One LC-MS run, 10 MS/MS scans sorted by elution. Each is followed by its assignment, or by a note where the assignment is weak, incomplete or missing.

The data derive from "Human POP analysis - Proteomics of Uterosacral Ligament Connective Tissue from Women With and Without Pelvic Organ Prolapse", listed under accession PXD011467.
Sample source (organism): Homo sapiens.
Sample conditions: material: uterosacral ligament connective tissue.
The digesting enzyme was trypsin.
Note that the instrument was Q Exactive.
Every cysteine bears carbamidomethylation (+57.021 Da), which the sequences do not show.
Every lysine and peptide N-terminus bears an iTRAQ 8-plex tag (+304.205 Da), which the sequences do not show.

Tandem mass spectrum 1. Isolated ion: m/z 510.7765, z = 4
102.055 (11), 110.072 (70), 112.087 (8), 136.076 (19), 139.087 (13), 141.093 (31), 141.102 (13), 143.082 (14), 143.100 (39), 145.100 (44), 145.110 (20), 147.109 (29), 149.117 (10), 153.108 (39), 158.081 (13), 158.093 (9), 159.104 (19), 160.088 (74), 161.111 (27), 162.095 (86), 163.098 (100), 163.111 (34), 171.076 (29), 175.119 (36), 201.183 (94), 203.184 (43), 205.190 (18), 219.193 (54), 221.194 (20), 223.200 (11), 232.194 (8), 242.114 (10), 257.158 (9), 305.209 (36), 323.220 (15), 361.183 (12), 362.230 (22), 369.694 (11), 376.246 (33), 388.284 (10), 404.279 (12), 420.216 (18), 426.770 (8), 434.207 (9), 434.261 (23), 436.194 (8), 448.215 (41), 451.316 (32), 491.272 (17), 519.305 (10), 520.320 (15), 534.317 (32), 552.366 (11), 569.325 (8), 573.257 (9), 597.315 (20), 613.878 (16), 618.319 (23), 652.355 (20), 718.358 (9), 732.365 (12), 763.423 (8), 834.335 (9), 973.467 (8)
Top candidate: GESGKP(ox)GANGLSGER [toss-up, 40%]; another sequence or form [toss-up, 60%]
Neutral mass: 2039.077 Da
What each peak is:
  448.22 y4
  305.21 tag ion
  175.12 y1
  534.32 b5++
  618.32 y6
  362.23 b1
  491.27 b2
  361.18 y3
  732.37 y7
  102.06 imm(E)
  158.09 y1-NH3
  973.47 y10
  112.09 imm(R-NH3)

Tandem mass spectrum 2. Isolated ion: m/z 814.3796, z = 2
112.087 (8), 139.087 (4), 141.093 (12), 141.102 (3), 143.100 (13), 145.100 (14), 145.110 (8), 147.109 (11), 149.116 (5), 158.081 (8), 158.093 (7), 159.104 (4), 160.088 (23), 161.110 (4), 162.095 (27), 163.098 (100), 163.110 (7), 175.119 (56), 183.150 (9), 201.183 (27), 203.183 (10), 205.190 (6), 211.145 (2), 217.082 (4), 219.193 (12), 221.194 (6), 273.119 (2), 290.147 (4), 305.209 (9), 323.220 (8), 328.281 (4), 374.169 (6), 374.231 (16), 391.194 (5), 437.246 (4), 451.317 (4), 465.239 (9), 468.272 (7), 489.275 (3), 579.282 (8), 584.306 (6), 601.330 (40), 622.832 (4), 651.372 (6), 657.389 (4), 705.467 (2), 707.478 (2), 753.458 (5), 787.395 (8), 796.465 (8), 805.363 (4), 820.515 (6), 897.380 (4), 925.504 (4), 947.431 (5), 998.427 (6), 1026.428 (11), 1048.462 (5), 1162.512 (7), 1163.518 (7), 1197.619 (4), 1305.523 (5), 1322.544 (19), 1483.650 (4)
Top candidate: CNTCGEPITDR at M+1 [near certain, 99%]
Modifications: only the fixed ones
Molecular formula: C57[13C]7H107N20[15N]O24S2
Calculated monoisotopic mass: 1625.7444 Da
Species: Homo sapiens
Neutral mass: 1626.745 Da (M+1 peak)
What each peak is:
  175.12 y1
  601.33 y5
  1026.43 b6
  465.24 b1
  112.09 imm(R-NH3)
  787.40 y7
  579.28 b2
  158.09 y1-NH3
  1163.52 y10 M+1
  1162.51 y10
  584.31 y5-NH3
  374.17 y3-NH3
  998.43 a6
  391.19 y3
  1048.46 y9
  947.43 y8
  290.15 y2
  805.36 precursor-NH3++
  897.38 b5
  437.25 a1
  273.12 y2-NH3

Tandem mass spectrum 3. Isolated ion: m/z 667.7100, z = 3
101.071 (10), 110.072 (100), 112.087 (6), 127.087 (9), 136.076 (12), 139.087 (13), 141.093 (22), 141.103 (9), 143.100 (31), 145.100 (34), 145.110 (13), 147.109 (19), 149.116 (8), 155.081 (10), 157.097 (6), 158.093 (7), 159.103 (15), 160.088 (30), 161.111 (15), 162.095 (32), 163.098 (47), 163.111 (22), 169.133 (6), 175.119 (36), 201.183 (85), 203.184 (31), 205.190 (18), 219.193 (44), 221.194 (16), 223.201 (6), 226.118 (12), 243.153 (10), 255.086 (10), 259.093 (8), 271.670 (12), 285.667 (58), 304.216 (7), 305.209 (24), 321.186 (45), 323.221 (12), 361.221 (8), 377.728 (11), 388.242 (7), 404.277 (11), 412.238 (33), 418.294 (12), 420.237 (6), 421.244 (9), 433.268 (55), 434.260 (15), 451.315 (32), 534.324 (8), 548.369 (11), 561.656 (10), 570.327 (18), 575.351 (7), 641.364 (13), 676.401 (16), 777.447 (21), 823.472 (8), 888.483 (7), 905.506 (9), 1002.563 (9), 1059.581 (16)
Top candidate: QHALSVGPQTTTLSVR at M+2 [near certain, 99%]
Modifications: only the fixed ones
Molecular formula: C79[13C]7H147N26[15N]O27
Calculated monoisotopic mass: 1998.1165 Da
Species: Homo sapiens
Neutral mass: 2000.108 Da (M+2 peak)
What each peak is:
  110.07 imm(H)
  285.67 b2++
  433.27 b1
  321.19 b3++
  175.12 y1
  412.24 b5-H2O++
  777.45 y7
  570.33 b2
  676.40 y6
  1059.58 y10
  641.36 b3
  377.73 b4++
  101.07 imm(Q)
  1002.56 y9
  905.51 y8
  421.24 b5++
  823.47 b5-H2O
  361.22 y3
  575.35 y5
  888.48 y8-NH3
  158.09 y1-NH3
  112.09 imm(R-NH3)

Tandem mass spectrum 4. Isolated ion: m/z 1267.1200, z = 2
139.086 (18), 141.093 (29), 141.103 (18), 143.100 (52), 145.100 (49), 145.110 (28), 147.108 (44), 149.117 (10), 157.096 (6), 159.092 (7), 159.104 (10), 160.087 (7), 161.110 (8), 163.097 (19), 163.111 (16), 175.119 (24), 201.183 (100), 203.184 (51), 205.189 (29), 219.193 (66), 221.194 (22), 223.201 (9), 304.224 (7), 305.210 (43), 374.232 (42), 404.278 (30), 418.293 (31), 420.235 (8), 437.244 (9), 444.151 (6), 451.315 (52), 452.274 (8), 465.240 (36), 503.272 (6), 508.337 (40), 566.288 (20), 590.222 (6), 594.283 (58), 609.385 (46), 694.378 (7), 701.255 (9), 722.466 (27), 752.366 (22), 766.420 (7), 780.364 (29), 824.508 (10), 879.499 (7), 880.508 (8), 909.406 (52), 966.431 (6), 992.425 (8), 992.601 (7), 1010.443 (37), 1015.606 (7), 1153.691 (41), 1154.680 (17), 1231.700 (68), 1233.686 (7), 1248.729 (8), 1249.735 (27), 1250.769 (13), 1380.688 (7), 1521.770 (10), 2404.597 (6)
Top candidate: CEWETPEGCEQVLTGK at M+2 [near certain, 99%]
Modifications: only the fixed ones
Molecular formula: C94[13C]14H171N27[15N]2O36S2
Calculated monoisotopic mass: 2530.2293 Da
Species: Homo sapiens
Neutral mass: 2532.225 Da (M+2 peak)
What each peak is:
  594.28 b2
  909.41 b4
  451.32 y1
  609.39 y3
  305.21 tag ion
  508.34 y2
  1010.44 b5
  465.24 b1
  780.36 b3
  722.47 y4
  752.37 a3
  566.29 a2
  1521.77 y11
  437.24 a1
  701.26 internal-PEGCEQ
  159.09 imm(W)
  444.15 internal-PEGC

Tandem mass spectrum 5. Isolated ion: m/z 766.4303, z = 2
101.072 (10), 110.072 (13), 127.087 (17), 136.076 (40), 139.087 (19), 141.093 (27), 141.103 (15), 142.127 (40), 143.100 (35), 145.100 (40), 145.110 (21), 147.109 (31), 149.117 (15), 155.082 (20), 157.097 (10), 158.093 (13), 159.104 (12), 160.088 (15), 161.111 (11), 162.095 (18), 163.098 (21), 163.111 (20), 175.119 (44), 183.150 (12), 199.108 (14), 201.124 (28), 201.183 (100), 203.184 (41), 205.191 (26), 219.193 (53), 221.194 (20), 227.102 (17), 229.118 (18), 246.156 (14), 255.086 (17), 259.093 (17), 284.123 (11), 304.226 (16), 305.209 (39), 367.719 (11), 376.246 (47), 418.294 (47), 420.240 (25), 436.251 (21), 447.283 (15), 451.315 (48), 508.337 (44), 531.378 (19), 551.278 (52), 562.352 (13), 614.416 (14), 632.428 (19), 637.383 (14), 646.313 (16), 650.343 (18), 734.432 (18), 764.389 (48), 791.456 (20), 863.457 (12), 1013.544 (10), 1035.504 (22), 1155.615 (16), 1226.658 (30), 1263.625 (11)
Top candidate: AAAATGTIFTFR at M+1 [toss-up, 60%]; another sequence or form [toss-up, 40%]
Neutral mass: 1530.846 Da (M+1 peak)
What each peak is:
  376.25 b1
  175.12 y1
  1155.62 y11
  447.28 b2
  158.09 y1-NH3
  1013.54 y9

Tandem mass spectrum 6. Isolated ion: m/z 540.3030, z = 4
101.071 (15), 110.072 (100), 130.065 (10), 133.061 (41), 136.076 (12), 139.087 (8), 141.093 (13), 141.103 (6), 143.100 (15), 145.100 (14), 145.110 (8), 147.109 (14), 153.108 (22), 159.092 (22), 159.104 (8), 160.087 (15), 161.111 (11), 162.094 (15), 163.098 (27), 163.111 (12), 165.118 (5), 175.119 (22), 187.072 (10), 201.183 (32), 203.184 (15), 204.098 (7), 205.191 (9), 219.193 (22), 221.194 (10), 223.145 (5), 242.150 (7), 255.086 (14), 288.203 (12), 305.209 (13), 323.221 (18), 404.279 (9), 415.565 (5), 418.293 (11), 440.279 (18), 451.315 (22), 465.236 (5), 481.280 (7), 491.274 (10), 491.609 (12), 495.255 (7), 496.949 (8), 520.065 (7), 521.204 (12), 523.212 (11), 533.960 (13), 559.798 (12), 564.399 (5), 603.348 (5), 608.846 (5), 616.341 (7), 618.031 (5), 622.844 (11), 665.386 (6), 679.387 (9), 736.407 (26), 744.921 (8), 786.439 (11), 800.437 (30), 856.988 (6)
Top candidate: ISHYRPWINQILQAN at M+1 [very likely, 90%]; ISHYRPWINQILQ(deam)AN [long shot, 10%]
The 1 Da shift has two readings: isotope or deamidation.
Modifications: only the fixed ones
Molecular formula: C92[13C]7H153N28[15N]O25
Calculated monoisotopic mass: 2156.1798 Da
Species: Homo sapiens
Neutral mass: 2157.183 Da (M+1 peak)
What each peak is, assuming the first:
  110.07 imm(H)
  133.06 y1
  736.41 b9++
  159.09 imm(W)
  101.07 imm(Q)
  533.96 b10+++
  136.08 imm(Y)
  491.61 b9+++ M+1
  622.84 b7++
  418.29 b1
  491.27 b9+++
  187.07 y2-NH3
  679.39 b8++
  204.10 y2
  481.28 b5++
  856.99 b11++
  415.57 b7+++

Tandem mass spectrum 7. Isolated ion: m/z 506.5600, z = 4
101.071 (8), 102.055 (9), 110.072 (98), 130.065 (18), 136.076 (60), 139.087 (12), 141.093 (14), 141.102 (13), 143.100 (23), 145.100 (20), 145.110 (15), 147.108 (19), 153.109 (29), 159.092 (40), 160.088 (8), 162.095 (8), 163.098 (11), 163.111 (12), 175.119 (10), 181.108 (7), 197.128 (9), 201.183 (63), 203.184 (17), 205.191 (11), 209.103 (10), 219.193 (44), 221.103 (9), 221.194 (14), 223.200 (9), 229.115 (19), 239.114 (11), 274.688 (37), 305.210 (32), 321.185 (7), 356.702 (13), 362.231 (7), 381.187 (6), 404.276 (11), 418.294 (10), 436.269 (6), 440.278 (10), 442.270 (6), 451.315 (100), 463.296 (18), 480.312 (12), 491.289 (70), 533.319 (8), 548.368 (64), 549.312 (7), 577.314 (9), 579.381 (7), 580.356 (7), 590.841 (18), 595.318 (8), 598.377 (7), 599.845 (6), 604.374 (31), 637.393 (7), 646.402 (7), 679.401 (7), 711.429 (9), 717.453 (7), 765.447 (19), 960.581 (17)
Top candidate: WILTAAHTLYPK at M+1 [very likely, 90%]
Modifications: only the fixed ones
Molecular formula: C83[13C]14H152N22[15N]2O22
Calculated monoisotopic mass: 2021.1923 Da
Neutral mass: 2022.211 Da (M+1 peak)
What each peak is:
  451.32 y1
  110.07 imm(H)
  491.29 b1
  548.37 y2
  136.08 imm(Y)
  159.09 imm(W)
  274.69 y2++
  305.21 tag ion
  604.37 b2
  590.84 b8-H2O++
  463.30 a1
  960.58 b6
  239.11 internal-HT
  209.10 internal-AH
  221.10 internal-HT-H2O
  711.43 y3
  717.45 b3
  181.11 internal-AH-CO
  381.19 internal-TAAH
  599.85 b8++

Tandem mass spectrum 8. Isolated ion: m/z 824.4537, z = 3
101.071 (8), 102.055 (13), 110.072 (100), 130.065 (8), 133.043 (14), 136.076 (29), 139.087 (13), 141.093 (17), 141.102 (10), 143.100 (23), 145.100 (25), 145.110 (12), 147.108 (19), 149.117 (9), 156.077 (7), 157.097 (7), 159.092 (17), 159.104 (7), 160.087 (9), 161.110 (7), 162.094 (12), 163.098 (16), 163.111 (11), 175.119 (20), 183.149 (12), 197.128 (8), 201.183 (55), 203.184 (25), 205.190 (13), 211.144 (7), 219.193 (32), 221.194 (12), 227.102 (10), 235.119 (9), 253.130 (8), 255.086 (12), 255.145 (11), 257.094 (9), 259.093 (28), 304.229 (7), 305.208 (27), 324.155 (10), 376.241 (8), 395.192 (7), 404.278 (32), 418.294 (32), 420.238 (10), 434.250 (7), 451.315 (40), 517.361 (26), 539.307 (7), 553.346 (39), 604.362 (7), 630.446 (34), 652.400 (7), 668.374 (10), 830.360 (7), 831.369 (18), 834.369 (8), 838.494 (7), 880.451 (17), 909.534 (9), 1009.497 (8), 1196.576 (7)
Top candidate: VLLPPEALHWEPDDAPIPR at M+2 [very likely, 85%]; another sequence or form [long shot, 15%]
Modifications: only the fixed ones
Molecular formula: C108[13C]7H177N28[15N]O31
Calculated monoisotopic mass: 2468.3370 Da
Species: Homo sapiens
Neutral mass: 2470.339 Da (M+2 peak)
What each peak is:
  110.07 imm(H)
  553.35 y5
  630.45 b3
  404.28 b1
  517.36 b2
  175.12 y1
  880.45 y8
  159.09 imm(W)
  102.06 imm(E)
  255.15 y2-NH3
  668.37 y6
  324.16 internal-PPE
  1009.50 y9
  395.19 internal-PPEA

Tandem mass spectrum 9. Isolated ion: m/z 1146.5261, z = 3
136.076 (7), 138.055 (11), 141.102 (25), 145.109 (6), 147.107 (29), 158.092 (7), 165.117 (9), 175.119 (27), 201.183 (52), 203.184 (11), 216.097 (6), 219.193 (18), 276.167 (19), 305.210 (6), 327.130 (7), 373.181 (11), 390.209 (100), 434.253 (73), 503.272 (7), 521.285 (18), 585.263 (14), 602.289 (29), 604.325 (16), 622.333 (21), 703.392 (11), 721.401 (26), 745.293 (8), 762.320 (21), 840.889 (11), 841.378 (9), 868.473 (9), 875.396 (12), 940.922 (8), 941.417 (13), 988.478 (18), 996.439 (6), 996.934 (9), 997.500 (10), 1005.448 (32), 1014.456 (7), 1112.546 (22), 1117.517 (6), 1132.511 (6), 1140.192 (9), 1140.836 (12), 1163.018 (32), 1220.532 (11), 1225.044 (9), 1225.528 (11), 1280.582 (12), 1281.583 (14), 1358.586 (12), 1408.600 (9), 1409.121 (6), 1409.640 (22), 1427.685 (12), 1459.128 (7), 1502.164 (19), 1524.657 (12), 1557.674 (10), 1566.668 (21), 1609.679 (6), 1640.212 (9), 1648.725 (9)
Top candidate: ESTVFEDLSDEAERDEYELLCPDNTR at M+1 [near certain, 99%]
Modifications: only the fixed ones
Molecular formula: C137[13C]7H222N37[15N]O57S
Calculated monoisotopic mass: 3435.5567 Da
Species: Homo sapiens
Neutral mass: 3436.556 Da (M+1 peak)
What each peak is:
  390.21 y3
  434.25 b1
  1005.45 y16++
  1163.02 y19++
  602.29 y5
  175.12 y1
  721.40 b4
  1112.55 b7
  1409.64 y11
  622.33 b3
  762.32 y6
  1502.16 y25++
  276.17 y2
  988.48 y8
  521.29 b2
  604.33 b3-H2O
  1281.58 b19++
  585.26 y5-NH3
  941.42 y15++ M+1
  1524.66 y12
  1427.69 b10
  1280.58 y10
  1358.59 y22++
  875.40 y7
  703.39 b4-H2O
  373.18 y3-NH3
  840.89 y13++
  1220.53 y20++
  997.50 b6
  1140.19 precursor-H2O+++
  868.47 b5
  996.93 y16-NH3++
  1225.04 b18++
  940.92 y15++
  745.29 y6-NH3
  158.09 y1-NH3
  136.08 imm(Y)
  503.27 b2-H2O
  1014.46 b15++
  327.13 internal-PDN
  1409.12 b21-H2O++
  305.21 tag ion
  1117.52 y9
  996.44 y16-H2O++
  216.10 internal-NT

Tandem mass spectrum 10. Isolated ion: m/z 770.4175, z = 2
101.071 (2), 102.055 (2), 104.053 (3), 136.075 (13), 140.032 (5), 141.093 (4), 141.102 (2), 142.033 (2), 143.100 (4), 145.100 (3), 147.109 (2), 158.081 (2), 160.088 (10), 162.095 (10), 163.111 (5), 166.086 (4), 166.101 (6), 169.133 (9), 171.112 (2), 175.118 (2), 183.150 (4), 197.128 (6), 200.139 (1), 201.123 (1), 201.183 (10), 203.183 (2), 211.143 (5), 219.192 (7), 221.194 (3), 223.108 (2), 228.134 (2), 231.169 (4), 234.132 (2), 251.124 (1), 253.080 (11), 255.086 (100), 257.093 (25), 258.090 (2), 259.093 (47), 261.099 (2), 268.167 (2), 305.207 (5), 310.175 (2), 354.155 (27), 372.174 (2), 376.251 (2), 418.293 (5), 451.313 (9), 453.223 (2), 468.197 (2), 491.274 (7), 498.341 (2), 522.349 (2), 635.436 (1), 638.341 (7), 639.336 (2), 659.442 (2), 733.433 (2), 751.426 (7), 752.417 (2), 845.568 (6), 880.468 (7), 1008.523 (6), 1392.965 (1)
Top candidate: ADFLEQPVLGF [very likely, 90%]
Modifications: only the fixed ones
Molecular formula: C66[13C]7H110N15[15N]O20
Calculated monoisotopic mass: 1538.8287 Da
Species: Homo sapiens
Neutral mass: 1538.820 Da
What each peak is:
  491.27 b2
  638.34 b3
  751.43 b4
  880.47 b5
  1008.52 b6
  166.09 y1
  376.25 b1
  101.07 imm(Q)
  102.06 imm(E)
  223.11 y2